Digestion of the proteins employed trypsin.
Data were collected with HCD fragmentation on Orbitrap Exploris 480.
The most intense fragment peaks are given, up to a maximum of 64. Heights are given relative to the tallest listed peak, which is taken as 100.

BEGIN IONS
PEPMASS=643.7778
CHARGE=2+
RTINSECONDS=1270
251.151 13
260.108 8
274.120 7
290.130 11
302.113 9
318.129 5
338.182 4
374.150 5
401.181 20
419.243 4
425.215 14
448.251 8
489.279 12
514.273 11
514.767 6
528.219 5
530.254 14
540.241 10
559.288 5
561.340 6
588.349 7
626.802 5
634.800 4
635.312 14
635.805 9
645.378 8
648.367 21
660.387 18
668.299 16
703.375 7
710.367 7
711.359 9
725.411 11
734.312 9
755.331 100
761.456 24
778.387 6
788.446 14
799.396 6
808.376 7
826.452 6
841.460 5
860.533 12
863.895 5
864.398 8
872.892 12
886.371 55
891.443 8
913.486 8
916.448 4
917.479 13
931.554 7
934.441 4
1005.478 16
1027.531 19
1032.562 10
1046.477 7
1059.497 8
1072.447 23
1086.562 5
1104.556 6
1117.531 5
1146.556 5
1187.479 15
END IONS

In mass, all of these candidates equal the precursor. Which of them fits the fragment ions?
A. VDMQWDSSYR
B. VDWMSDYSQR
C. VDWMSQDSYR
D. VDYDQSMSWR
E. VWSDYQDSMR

Choose C, VDWMSQDSYR.

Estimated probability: 99%
Fragment assignments: y2 338.18, b3 401.18, y3 425.22, y8-NH3^2 528.22, y4 540.24, y5 668.30, y6 755.33, y7 886.37, y8 1072.45, y9 1187.48